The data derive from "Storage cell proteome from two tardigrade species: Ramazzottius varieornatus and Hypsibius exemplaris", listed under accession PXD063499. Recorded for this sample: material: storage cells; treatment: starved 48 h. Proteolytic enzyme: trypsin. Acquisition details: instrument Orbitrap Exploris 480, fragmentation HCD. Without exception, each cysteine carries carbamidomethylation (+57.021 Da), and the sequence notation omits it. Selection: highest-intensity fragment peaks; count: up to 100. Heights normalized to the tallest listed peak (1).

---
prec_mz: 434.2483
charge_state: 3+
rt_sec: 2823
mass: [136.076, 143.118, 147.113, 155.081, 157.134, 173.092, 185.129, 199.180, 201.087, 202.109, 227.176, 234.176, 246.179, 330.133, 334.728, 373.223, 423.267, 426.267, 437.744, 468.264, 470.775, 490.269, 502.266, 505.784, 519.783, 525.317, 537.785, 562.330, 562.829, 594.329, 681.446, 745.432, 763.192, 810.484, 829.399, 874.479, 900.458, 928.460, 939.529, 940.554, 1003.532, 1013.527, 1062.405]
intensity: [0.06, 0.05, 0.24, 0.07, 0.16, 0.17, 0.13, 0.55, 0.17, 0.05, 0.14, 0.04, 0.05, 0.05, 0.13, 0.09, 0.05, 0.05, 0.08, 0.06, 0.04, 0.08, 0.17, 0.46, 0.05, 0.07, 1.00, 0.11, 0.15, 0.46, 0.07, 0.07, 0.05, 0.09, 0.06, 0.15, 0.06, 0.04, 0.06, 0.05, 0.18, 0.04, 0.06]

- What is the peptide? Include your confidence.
  LLAEEVRPM[+15.9949]VK 99%

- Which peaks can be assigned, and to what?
  y1 +K = 147.113 | y2 +V = 246.179 | y4 +PM[+15.9949] = 490.269 | y6 +VR = 745.432 | y6++ = 373.223 | y7 +E = 874.479 | y7++ = 437.744 | y8 +E = 1003.532 | y8++ = 502.266 | y9++ +A = 537.785 | y10++ +L = 594.329 | b2 +LL = 227.176 | y6-CH4SO = 681.446 | y7-CH4SO = 810.484 | y8-CH4SO = 939.529 | y9-CH4SO++ = 505.784 | y10-CH4SO++ = 562.330 | a2 = 199.180 | internal LA-CO = 157.134 | internal AE-CO = 173.092 | internal LA = 185.129 | internal AE = 201.087

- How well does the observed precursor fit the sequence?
  Compared with the calculated m/z (434.2480), the error amounts to +0.8 ppm.

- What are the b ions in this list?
  b2.